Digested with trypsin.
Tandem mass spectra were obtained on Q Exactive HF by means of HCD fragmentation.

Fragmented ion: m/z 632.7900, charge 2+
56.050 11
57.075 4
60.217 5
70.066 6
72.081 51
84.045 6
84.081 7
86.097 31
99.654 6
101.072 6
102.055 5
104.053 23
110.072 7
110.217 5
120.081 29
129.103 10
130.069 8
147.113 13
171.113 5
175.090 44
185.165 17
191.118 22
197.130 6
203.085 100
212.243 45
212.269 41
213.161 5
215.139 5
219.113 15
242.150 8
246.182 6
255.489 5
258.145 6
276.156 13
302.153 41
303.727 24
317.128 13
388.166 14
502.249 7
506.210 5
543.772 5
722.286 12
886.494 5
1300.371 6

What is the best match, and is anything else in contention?
1. MAVLQTDDDEK, probability 99%

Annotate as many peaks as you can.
[(203.085, "b2"), (72.081, "imm(V)"), (175.090, "a2"), (302.153, "b3"), (86.097, "imm(L/I)"), (104.053, "imm(M)"), (185.165, "int(VL-CO)"), (276.156, "y2"), (147.113, "y1"), (722.286, "y6"), (129.103, "y1-H2O"), (242.150, "int(LQ)"), (84.081, "imm(K-NH3)"), (84.045, "imm(E-H2O)"), (101.072, "imm(Q)"), (258.145, "y2-H2O"), (171.113, "int(AV)"), (506.210, "y4"), (213.161, "int(VL)"), (102.055, "imm(E)")]

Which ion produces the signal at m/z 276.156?
For m/z 276.156, the assignment is y2: the last 2 residues (EK), charge 1+.

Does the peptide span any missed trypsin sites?
No missed cleavages.

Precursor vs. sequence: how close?
Expected m/z 632.7899; deviation +0.1 ppm.

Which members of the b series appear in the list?
b2 and b3.